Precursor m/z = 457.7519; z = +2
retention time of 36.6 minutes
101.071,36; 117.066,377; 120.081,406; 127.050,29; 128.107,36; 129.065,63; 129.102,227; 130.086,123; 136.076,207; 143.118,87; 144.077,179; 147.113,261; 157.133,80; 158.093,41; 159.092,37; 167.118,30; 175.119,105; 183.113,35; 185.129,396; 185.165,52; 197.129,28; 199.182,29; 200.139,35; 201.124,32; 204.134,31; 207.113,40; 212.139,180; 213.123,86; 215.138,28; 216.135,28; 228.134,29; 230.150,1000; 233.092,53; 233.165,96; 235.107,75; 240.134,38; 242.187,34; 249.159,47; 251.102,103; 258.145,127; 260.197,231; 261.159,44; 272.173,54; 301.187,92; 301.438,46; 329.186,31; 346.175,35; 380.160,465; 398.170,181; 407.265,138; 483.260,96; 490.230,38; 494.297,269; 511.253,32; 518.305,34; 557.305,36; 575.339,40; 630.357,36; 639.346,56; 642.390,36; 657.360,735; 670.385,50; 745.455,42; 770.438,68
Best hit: [Carbamidomethyl]-SLYSFIK (85%)
Modifications: carbamidomethylation on the N-terminus
Error: -1.8 ppm
Share of listed intensity explained: 70%
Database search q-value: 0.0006
Order taken from the database: none
Peak identities:
mz,ion
147.11,y1 +K
260.20,y2 +I
407.27,y3 +F
494.30,y4 +S
657.36,y5 +Y
329.19,y5^2+
770.44,y6 +L
258.15,b2 +[Carbamidomethyl]-SL
129.10,y1-H2O
130.09,y1-NH3
242.19,y2-H2O
639.35,y5-H2O
240.13,b2-H2O
490.23,b4-H2O
117.07,a1
230.15,a2
207.11,int. SF-CO
233.09,int. YS-H2O
233.17,int. FI-CO
235.11,int. SF
251.10,int. YS
261.16,int. FI
380.16,int. YSF-H2O
398.17,int. YSF
511.25,int. LYSF
120.08,F immonium
136.08,Y immonium

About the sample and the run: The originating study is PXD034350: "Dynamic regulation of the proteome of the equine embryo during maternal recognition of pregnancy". Organism(s): Equus caballus. Conditions of this sample: material: embryo (conceptus). Cleaved with trypsin. The instrument was Q Exactive HF, and the fragmentation method was HCD.